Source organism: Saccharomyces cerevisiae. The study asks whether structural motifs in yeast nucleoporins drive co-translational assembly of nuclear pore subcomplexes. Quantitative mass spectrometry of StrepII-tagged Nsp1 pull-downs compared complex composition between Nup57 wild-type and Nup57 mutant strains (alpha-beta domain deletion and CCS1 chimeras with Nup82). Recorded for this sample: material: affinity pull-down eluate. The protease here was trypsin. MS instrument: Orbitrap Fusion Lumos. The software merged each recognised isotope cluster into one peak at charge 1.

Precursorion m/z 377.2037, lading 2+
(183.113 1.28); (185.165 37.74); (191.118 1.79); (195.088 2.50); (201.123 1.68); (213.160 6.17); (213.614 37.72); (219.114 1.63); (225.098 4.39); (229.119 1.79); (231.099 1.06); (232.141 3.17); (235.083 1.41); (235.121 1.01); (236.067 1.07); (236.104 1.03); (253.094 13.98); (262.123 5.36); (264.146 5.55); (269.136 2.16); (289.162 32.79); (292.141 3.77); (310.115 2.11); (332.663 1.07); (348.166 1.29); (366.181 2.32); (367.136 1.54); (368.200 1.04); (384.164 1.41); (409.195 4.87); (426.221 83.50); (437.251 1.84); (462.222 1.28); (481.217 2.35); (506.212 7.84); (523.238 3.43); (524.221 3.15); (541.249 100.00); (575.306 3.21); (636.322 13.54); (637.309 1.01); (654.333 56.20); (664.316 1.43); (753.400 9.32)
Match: VLDHGGR (99%)
Mods: none
Calculated monoisotopic mass: 752.3929 Da
Precursor mass error: -0.1 ppm
Bonds covered: 5 of 6
Protein's organism: Saccharomyces cerevisiae
Neutral mass: 752.393 Da
Peptide ends: one end was not made by the enzyme
Stretches of unproven order: G6-R7
Assigned peaks: {"y5+": 541.249, "y4+": 426.221, "y6+": 654.333, "a2+": 185.165, "y4++": 213.614, "y3+": 289.162, "DH internal": 253.094, "y6-H2O+": 636.322, "prec+": 753.400, "b2+": 213.160, "y5-H2O++": 262.123, "y4-NH3+": 409.195, "DH-CO internal": 225.098, "y5-H2O+": 523.238, "y2+": 232.141, "y5-NH3+": 524.221, "HG internal": 195.088, "LDH internal": 366.181, "DHG internal": 310.115, "LD internal": 229.119, "LD-CO internal": 201.123, "DHGG internal": 367.136, "prec-H2O++": 368.200, "y6-NH3+": 637.309}